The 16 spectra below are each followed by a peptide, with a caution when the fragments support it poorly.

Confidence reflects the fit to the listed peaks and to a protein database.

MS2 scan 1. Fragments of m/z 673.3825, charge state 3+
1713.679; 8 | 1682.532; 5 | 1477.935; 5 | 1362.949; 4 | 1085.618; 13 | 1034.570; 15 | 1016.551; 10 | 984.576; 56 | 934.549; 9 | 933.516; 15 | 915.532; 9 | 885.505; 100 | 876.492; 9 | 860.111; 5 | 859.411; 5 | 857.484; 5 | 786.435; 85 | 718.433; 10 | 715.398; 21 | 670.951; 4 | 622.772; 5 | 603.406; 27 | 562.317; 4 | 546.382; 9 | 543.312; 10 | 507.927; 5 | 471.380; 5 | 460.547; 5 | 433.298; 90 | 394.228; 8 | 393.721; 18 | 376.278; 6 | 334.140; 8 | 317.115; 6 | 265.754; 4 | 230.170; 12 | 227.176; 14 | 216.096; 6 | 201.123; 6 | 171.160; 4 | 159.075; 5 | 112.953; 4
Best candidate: (+229.16)-LGEWAVVTGGTDGIGK(+229.16)
Conf.: confident, 99%
Mods: a TMT 6/10/11-plex tag on the N-terminus and a TMT 6/10/11-plex tag on K16
Elemental formula: C85[13C]8H150N20[15N]2O27
Intensity explained: 76%
Measured neutral mass: 2017.126 Da
Ions assigned: b6 885.505, y2 433.298, b5 786.435, b7 984.576, y4 603.406, b4 715.398, y8 933.516, y9 1034.570, b8 1085.618, cleaved tag 230.170, y5 718.433, y9-H2O 1016.551, y7 876.492, y3 546.382, y1 376.278, int. VT 201.123, int. TGG 216.096, int. TG 159.075

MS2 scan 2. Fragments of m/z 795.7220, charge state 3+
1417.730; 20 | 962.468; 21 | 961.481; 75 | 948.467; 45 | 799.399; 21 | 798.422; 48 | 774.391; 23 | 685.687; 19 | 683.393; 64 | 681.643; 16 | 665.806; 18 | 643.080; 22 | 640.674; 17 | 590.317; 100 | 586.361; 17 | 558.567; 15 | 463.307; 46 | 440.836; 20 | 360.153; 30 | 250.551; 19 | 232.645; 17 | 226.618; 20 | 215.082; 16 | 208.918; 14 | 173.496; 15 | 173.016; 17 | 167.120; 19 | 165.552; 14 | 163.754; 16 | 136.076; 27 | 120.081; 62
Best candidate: (+229.16)-SC(+71.04)VPSC(+71.04)FETVYDGYSK(+229.16)
Conf.: fairly confident, 90%
Mods: a TMT 6/10/11-plex tag on the N-terminus, propionamide on C2, propionamide on C6 and a TMT 6/10/11-plex tag on K16
Elemental formula: C100[13C]8H163N21[15N]2O33S2
Intensity explained: 50%
Source protein: Ly-6/neurotoxin-like protein 1 (Lynx1, P0DP60)
Residues: 63-78
Measured neutral mass: 2384.144 Da
Ions assigned: b3 590.317, y6 961.481, y4 683.393, Imm-F 120.081, y5 798.422, y2 463.307, Imm-Y 136.076, b5 774.391

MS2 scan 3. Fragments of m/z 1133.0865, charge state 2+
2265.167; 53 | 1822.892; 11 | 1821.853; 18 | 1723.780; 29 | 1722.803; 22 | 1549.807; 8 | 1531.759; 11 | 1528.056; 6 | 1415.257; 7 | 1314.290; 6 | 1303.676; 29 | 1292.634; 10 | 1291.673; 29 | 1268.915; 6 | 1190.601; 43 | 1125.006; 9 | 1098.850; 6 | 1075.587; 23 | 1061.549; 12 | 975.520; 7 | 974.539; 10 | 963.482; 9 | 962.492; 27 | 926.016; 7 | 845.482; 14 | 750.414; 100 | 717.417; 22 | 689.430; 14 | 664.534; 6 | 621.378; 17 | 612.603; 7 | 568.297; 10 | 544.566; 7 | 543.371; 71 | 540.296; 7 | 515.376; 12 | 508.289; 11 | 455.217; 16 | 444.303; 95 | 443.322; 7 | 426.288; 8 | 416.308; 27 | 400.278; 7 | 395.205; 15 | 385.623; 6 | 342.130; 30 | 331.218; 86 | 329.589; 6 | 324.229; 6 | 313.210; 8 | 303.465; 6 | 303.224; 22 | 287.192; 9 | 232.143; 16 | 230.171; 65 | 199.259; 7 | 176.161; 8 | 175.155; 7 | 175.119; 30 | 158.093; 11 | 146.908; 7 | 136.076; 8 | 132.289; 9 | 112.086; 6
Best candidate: (+229.16)-TIVC(+71.04)QESELPDELLYGR
Conf.: confident, 99%
Mods: a TMT 6/10/11-plex tag on the N-terminus and propionamide on C4
Elemental formula: C96[13C]4H162N23[15N]O33S
Intensity explained: 78%
Source protein: LanC-like protein 2 (Lancl2, Q9JJK2)
Residues: 184-200
Measured neutral mass: 2264.158 Da
Ions assigned: y6 750.414, b2 444.303, b1 331.218, b3 543.371, cleaved tag 230.171, precursor 2265.167, b8 1190.601, int. PDE 342.130, y1 175.119, b9 1303.676, y11 1291.673, a2 416.308, y8 962.492, y9 1075.587, b4 717.417, a1 303.224, y14 1722.803, y15 1821.853, y5 621.378, y2 232.143, int. ELPD 455.217, y3 395.205, b5 845.482, a3 515.376, b7 1061.549, y4 508.289, y1-NH3 158.093, int. PDELL 568.297, b2-H2O 426.288, Imm-Y 136.076, Imm-R-NH3 112.086

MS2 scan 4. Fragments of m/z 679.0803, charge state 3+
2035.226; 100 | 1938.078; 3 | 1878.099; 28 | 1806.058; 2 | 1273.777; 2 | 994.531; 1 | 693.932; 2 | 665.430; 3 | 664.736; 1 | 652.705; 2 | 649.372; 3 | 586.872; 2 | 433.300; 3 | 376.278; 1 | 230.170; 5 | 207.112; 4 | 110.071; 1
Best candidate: (+229.16)-TELLK(+229.16)ETISEGK(+229.16)
Conf.: fairly confident, 90%
Mods: a TMT 6/10/11-plex tag on the N-terminus, a TMT 6/10/11-plex tag on K5 and a TMT 6/10/11-plex tag on K12
Elemental formula: C82[13C]12H162N17[15N]3O28
Intensity explained: 73%
Source protein: Myelin-oligodendrocyte glycoprotein (Mog, Q61885)
Residues: 97-108
Measured neutral mass: 2034.219 Da
Ions assigned: precursor 2035.226, cleaved tag 230.170, y4 649.372, y2 433.300, b8²⁺ 693.932, b6²⁺ 586.872, b7 1273.777, y1 376.278

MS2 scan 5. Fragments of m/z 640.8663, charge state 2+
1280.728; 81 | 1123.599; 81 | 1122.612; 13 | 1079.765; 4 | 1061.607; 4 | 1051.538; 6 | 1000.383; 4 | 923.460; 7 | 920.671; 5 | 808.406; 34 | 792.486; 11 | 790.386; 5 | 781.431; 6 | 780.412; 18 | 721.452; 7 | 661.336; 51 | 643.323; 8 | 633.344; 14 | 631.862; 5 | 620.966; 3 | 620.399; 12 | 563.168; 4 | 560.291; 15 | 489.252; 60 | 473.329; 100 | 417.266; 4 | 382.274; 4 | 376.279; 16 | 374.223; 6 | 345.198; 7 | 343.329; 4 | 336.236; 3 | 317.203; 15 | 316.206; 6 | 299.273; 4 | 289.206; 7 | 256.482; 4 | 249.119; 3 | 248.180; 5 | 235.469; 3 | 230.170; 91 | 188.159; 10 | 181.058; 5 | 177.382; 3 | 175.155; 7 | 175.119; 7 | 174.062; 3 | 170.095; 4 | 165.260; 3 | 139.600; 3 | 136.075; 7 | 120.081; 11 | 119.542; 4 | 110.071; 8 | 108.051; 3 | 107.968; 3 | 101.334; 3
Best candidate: (+229.16)-SGDATFPK(+229.16)
Conf.: confident, 99%
Mods: a TMT 6/10/11-plex tag on the N-terminus and a TMT 6/10/11-plex tag on K8
Elemental formula: C52[13C]8H95N11[15N]2O17
Intensity explained: 69%
Measured neutral mass: 1279.718 Da
Ions assigned: y2 473.329, cleaved tag 230.170, precursor 1280.728, b3 489.252, b5 661.336, b6 808.406, a6 780.412, y1 376.279, b1 317.203, b4 560.291, a5 633.344, y3 620.399, Imm-F 120.081, y5 792.486, b5-H2O 643.323, a1 289.206, y4 721.452, b2 374.223, precursor-H2O²⁺ 631.862, b6-H2O 790.386

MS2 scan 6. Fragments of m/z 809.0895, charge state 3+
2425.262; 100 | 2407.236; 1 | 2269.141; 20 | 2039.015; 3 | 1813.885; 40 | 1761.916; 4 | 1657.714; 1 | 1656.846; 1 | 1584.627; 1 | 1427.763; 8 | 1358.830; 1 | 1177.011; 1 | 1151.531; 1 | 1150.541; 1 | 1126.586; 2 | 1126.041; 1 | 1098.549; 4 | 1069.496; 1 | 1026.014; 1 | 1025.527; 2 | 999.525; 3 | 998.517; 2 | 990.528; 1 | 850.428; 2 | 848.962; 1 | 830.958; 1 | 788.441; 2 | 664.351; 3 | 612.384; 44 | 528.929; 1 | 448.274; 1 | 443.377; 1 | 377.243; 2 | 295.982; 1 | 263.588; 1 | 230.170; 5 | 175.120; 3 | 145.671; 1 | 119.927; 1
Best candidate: (+229.16)-FATDGEGYK(+229.16)PC(+71.04)DPQVIR
Conf.: confident, 99%
Mods: a TMT 6/10/11-plex tag on the N-terminus, a TMT 6/10/11-plex tag on K9 and propionamide on C11
Elemental formula: C102[13C]8H171N25[15N]2O32S
Intensity explained: 81%
Source protein: Spectrin beta chain, non-erythrocytic 1 (Sptbn1, Q62261)
Residues: 594-610
Measured neutral mass: 2424.247 Da
Ions assigned: precursor 2425.262, y5 612.384, b12 1813.885, b9 1427.763, cleaved tag 230.170, y13 1761.916, b4 664.351, y1 175.120, b14 2039.015, y8 isotope 999.525, y8 998.517, y11²⁺ 788.441, b6 850.428, b1 377.243, b2 448.274

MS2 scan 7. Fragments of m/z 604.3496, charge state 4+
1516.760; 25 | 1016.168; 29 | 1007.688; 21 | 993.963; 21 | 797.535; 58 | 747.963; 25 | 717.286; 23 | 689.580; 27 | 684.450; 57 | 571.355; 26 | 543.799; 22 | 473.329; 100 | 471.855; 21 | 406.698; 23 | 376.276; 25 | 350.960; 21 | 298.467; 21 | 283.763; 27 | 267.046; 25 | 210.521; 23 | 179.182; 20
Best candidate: (+229.16)-IIDLIPDGYPQISC(+71.04)LPK(+229.16)
Conf.: fairly confident, 90%
Mods: a TMT 6/10/11-plex tag on the N-terminus, propionamide on C14 and a TMT 6/10/11-plex tag on K17
Elemental formula: C106[13C]8H186N22[15N]2O30S
Intensity explained: 38%
Source protein: Sodium/potassium-transporting ATPase subunit beta-3 (Atp1b3, P97370)
Residues: 178-194
Measured neutral mass: 2413.369 Da
Ions assigned: y2 473.329, b5 797.535, b4 684.450, y1 376.276

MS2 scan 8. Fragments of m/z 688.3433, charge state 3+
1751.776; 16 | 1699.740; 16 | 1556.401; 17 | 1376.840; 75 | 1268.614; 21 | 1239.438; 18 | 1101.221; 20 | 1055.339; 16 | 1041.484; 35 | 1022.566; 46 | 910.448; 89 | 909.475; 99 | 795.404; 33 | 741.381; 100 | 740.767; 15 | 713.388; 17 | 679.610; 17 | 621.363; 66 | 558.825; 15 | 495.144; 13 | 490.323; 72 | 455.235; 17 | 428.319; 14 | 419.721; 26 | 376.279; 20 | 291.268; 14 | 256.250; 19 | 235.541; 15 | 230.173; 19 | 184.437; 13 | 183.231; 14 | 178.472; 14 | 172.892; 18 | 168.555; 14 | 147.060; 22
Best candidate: (+229.16)-FSGGYPALMDC(+71.04)MNK(+229.16)
Conf.: confident, 99%
Mods: a TMT 6/10/11-plex tag on the N-terminus, propionamide on C11 and a TMT 6/10/11-plex tag on K14
Elemental formula: C85[13C]8H145N19[15N]2O25S3
Intensity explained: 58%
Source protein: Protein NipSnap homolog 1 (Nipsnap1, O55125)
Residues: 128-141
Measured neutral mass: 2062.008 Da
Ions assigned: b5 741.381, b7 909.475, y5 910.448, y2 490.323, y3 621.363, b8 1022.566, y6 1041.484, y4 795.404, b10 1268.614, y1 376.279, cleaved tag 230.173, a5 713.388

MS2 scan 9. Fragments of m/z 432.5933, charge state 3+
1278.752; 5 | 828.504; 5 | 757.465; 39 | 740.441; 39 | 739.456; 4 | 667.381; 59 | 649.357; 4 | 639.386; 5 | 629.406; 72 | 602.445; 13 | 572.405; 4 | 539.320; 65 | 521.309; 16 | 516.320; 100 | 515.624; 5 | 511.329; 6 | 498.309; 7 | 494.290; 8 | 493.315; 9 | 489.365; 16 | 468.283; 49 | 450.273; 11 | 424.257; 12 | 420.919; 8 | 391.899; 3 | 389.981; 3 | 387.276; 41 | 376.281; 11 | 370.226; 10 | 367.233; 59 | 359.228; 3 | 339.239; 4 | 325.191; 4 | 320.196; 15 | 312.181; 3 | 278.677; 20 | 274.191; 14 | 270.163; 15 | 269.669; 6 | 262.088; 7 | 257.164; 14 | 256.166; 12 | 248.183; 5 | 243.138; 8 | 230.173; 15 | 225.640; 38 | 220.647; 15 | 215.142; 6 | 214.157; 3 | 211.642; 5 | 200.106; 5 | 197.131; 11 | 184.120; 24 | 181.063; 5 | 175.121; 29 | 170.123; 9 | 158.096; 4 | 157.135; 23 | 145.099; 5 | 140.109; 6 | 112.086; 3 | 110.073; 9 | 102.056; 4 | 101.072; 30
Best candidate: (+229.16)-HTAQIEIVR
Conf.: confident, 99%
Mods: a TMT 6/10/11-plex tag on the N-terminus
Elemental formula: C54[13C]4H99N16[15N]O16
Intensity explained: 75%
Measured neutral mass: 1294.758 Da
Ions assigned: y4 516.320, y5 629.406, b3 539.320, b4 667.381, b1 367.233, b2 468.283, y3 387.276, y6-NH3 740.441, y6 757.465, b2-H2O²⁺ 225.640, Imm-Q 101.072, y1 175.121, b1²⁺ 184.120, b3-H2O 521.309, b3²⁺ 270.163, cleaved tag 230.173, y2-NH3 257.164, y2 274.191, b2-H2O 450.273, Imm-H 110.073, int. IE 243.138, y4-H2O 498.309, a3 511.329, int. IE-CO 215.142, y7 828.504, int. AQ 200.106, a4 639.386, b4-H2O²⁺ 325.191, y6-H2O 739.456, y1-NH3 158.096, a1 339.239, Imm-E 102.056

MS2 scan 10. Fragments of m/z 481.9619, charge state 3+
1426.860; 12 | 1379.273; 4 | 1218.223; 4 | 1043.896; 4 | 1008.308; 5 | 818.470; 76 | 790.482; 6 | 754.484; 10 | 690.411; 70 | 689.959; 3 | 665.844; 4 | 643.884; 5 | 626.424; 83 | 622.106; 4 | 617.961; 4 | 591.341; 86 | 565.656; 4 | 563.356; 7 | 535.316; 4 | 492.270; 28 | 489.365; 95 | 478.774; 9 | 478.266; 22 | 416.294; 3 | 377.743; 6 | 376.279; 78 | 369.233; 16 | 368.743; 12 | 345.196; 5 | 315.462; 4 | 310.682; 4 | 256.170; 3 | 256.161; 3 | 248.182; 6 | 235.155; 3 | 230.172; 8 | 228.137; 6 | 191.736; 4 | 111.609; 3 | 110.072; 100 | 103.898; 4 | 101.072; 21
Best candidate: (+229.16)-DFVVQHLK(+229.16)
Conf.: confident, 99%
Mods: a TMT 6/10/11-plex tag on the N-terminus and a TMT 6/10/11-plex tag on K8
Elemental formula: C62[13C]8H112N14[15N]2O16
Intensity explained: 85%
Source protein: Sushi domain-containing protein 2 (Susd2, Q9DBX3)
Residues: 75-82
Measured neutral mass: 1442.864 Da
Ions assigned: Imm-H 110.072, y2 489.365, b3 591.341, y3 626.424, y1 376.279, b5 818.470, b4 690.411, b2 492.270, b6²⁺ 478.266, Imm-Q 101.072, y4-NH3²⁺ 369.233, y4 754.484, cleaved tag 230.172, y4²⁺ 377.743, int. VQ 228.137, b1 345.196

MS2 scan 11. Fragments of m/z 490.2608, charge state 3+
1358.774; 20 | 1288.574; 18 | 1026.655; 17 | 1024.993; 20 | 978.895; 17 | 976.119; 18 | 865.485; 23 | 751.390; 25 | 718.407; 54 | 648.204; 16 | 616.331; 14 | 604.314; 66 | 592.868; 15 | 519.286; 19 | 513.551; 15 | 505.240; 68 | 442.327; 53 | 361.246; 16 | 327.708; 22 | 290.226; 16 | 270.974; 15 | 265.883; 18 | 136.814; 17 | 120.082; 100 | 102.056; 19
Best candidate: (+229.16)-VLM(+15.99)EFVENSR
Conf.: fairly confident, 90%
Mods: a TMT 6/10/11-plex tag on the N-terminus and oxidation on M3
Elemental formula: C61[13C]4H106N15[15N]O20S
Intensity explained: 58%
Source protein: Choline transporter-like protein 1 (Slc44a1, Q6X893)
Residues: 620-629
Measured neutral mass: 1467.761 Da
Ions assigned: Imm-F 120.082, y4 505.240, y5 604.314, b4 718.407, b2 442.327, y6 751.390, b5 865.485, Imm-E 102.056

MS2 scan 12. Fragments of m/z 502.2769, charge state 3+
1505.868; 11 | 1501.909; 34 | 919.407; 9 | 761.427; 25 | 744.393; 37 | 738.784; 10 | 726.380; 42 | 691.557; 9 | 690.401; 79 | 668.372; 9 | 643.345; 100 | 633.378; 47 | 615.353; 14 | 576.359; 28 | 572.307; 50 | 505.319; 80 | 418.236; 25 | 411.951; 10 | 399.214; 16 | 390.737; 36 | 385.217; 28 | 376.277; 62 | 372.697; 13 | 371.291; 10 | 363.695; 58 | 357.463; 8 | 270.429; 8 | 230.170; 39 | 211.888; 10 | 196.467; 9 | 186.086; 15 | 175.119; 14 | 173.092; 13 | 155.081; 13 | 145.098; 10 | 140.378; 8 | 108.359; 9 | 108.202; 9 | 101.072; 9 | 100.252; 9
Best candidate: (+229.16)-MGPGATAGGAEK(+229.16)
Conf.: confident, 99%
Mods: a TMT 6/10/11-plex tag on the N-terminus and a TMT 6/10/11-plex tag on K12
Elemental formula: C58[13C]8H111N15[15N]2O20S
Intensity explained: 64%
Source protein: Ras-related protein Rab-1A (Rab1a, P62821)
Residues: 176-187
Measured neutral mass: 1503.809 Da
Ions assigned: b5 643.345, y2 505.319, y5 690.401, y1 376.277, b4 572.307, y4 633.378, b6-H2O 726.380, cleaved tag 230.170, b6 744.393, y3 576.359, b2 418.236, int. AGG 186.086, a5 615.353, int. AT 173.092, int. GP 155.081, int. AT-CO 145.098

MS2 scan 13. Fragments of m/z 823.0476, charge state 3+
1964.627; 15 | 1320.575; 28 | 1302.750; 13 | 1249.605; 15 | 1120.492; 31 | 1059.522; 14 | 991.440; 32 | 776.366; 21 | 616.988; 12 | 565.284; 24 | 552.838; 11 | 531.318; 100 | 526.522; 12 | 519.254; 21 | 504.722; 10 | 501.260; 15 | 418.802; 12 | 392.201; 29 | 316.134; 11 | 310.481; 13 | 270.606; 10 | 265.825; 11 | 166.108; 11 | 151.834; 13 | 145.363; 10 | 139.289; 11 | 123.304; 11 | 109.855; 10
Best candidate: (+42.01)-MK(+229.16)PAM(+15.99)ETAAEENTEQSQER
Conf.: fairly confident, 90%
Mods: acetylation on the N-terminus, a TMT 6/10/11-plex tag on K2 and oxidation on M5
Elemental formula: C96[13C]4H164N27[15N]O40S2
Intensity explained: 54%
Source protein: Neuronal membrane glycoprotein M6-b (Gpm6b, P35803)
Residues: 1-19
Measured neutral mass: 2466.121 Da
Ions assigned: b2 531.318, y8 991.440, y9 1120.492, y11 1320.575, b8-H2O²⁺ 565.284, y4 519.254, y6 776.366, b7-NH3 1059.522, int. PAM(+15.99) 316.134

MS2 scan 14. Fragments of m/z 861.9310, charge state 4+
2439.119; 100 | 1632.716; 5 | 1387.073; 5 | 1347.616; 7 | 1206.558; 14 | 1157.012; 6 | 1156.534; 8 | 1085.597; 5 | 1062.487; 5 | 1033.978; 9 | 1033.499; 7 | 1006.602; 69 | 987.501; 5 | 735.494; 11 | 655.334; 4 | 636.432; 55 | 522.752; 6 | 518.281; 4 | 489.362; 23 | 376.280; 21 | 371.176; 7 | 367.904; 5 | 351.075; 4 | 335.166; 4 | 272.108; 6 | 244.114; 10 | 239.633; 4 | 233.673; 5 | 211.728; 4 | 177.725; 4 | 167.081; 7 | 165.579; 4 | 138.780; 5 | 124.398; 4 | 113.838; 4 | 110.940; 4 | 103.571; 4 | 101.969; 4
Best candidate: (+229.16)-TQLGDC(+71.04)SGIGDPTHYGYSTGQPC(+71.04)VFIK(+229.16)
Conf.: tentative, 60%
Measured neutral mass: 3443.695 Da
Ions assigned: b21 2439.119, y6 1006.602, y3 636.432, y2 489.362, y1 376.280, y4 735.494, int. PC(+71.04)-CO 244.114, int. PC(+71.04)V 371.176, int. PC(+71.04) 272.108

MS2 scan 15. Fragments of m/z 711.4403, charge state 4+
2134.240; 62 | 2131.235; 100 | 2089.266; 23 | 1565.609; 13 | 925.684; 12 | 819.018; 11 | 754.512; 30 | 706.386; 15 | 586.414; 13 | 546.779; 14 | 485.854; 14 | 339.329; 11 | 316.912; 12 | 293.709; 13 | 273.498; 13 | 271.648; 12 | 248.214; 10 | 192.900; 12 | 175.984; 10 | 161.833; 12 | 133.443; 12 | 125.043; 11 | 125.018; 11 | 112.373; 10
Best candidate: (+229.16)-DQGAVLLGPVK(+229.16)DLGPVAPAPIK(+229.16)
Conf.: tentative, 60%
Measured neutral mass: 2841.732 Da
Ions assigned: y5 754.512, b17 2089.266, y3 586.414, y3²⁺ 293.709

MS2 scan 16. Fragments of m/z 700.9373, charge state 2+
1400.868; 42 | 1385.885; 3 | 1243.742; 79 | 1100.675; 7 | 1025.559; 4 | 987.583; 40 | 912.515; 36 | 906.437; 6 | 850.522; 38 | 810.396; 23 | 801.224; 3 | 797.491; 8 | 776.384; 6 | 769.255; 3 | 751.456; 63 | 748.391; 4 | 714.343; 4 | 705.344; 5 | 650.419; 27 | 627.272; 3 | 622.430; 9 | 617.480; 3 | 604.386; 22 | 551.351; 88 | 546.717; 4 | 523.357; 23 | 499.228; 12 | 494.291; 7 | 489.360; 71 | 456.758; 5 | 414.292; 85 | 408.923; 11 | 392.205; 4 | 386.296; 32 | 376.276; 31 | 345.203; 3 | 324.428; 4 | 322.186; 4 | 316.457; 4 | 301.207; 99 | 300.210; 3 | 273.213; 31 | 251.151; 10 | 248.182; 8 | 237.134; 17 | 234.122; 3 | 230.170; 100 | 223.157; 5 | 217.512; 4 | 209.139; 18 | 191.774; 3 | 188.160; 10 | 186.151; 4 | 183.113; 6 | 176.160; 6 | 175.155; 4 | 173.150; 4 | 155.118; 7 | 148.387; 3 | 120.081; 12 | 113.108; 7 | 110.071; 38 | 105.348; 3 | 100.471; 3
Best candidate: (+229.16)-AIHVFDLK(+229.16)
Conf.: confident, 99%
Mods: a TMT 6/10/11-plex tag on the N-terminus and a TMT 6/10/11-plex tag on K8
Elemental formula: C61[13C]8H111N13[15N]2O15
Intensity explained: 78%
Source protein: Formin-like protein 2 (Fmnl2, A2APV2)
Residues: 718-725
Measured neutral mass: 1399.860 Da
Ions assigned: cleaved tag 230.170, b1 301.207, b3 551.351, b2 414.292, y2 489.360, y4 751.456, precursor 1400.868, y6 987.583, y5 850.522, Imm-H 110.071, b6 912.515, a2 386.296, y1 376.276, a1 273.213, b4 650.419, a3 523.357, y3 604.386, int. HV-CO 209.139, int. HV 237.134, Imm-F 120.081, int. HVFD 499.228, int. IH 251.151, b5 797.491, y7 1100.675, y6²⁺ 494.291, int. IH-CO 223.157, b6²⁺ 456.758

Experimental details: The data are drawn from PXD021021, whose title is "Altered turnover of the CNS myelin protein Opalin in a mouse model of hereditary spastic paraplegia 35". Organism(s): Mus musculus. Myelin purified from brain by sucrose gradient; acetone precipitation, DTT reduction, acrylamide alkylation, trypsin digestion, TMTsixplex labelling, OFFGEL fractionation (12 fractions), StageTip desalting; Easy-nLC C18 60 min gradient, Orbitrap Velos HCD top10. Cleavage enzyme: trypsin. The experiment used LTQ Orbitrap Velos as its mass spectrometer. Fragments with a clear isotope pattern were recalculated as singly charged ions.